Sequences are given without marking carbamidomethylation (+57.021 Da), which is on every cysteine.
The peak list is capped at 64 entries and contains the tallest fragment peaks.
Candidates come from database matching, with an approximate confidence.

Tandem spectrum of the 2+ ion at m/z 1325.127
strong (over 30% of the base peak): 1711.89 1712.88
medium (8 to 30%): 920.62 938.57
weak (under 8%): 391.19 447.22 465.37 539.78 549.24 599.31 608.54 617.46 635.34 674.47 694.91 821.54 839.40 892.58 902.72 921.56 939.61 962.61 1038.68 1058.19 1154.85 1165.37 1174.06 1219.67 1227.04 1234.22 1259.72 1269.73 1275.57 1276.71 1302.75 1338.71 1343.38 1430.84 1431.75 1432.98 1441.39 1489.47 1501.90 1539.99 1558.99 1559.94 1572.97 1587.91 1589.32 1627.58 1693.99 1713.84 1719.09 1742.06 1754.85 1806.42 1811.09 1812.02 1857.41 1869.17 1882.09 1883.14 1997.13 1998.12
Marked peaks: y7 (892.58); y9 +MM (1154.85); y11 +EF (1430.84); y12 +A (1501.90); y14 +PL (1711.89); y15 +V (1811.09); y16 +A (1882.09); b8 (839.40); b9 +V (938.57); b12 +PLA (1219.67); y5-H2O (617.46); y14-H2O (1693.99); b8-H2O (821.54); b9-H2O (920.62); b17-H2O (1869.17); b9-H2O isotope (921.56); b9 isotope (939.61); y11 isotope (1431.75); y14 isotope (1712.88); y15 isotope (1812.02); y16 isotope (1883.14)
Candidate: GFVTFTDAVPLAEFMMEQLMESR
P(correct): 90%
Alternative assignments: -
Elemental formula: C118H181N27O36S3
Cleavages seen: 7 of 22
Species: Trypanosoma brucei

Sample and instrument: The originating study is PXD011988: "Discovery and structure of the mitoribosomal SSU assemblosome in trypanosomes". Species of origin: Trypanosoma brucei brucei TREU927. Conditions of this sample: strain: TREU927; material: affinity-purified mitoribosomal small subunit assembly intermediate. Proteolysis: trypsin. Mass spectrometer used: LTQ Orbitrap Elite. Fragment tolerance: 0.5 m/z.